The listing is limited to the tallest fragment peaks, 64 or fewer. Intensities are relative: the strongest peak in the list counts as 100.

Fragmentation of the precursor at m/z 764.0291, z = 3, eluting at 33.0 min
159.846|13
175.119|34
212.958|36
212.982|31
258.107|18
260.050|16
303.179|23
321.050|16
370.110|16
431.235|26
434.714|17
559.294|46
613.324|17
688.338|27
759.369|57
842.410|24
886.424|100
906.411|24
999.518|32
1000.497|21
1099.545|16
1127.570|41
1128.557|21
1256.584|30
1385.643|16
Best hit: RLDVEGSELQEQM(ox)AEQQQR
Estimated probability: 0.99
PTMs: oxidation on M13
Chemical formula: C91H152N30O37S
Calculated monoisotopic mass: 2289.0655 Da
Precursor error: -0.0 ppm
Cleavages seen: 11 of 18
Protein match: Myosin heavy chain 14 (MYH14, A0AAA9S4Q7)
Organism: Bos taurus
Precursor neutral mass: 2289.065 Da
Peak annotations: 175.119 -> y1; 258.107 -> internal QE; 303.179 -> y2; 431.235 -> y3; 434.714 -> b8-18(2+); 559.294 -> y4; 613.324 -> b5; 688.338 -> y5; 759.369 -> y6; 842.410 -> y7-64; 886.424 -> b8; 906.411 -> y7; 999.518 -> b9; 1127.570 -> b10

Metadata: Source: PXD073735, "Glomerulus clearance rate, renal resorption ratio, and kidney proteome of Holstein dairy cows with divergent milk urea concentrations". The specimen is from Bos taurus. Sample details: strain: German Holstein; material: kidney cortex and medulla; medium: total mixed ration, 15% crude protein. Digested with trypsin. Which instrument? Q Exactive HF.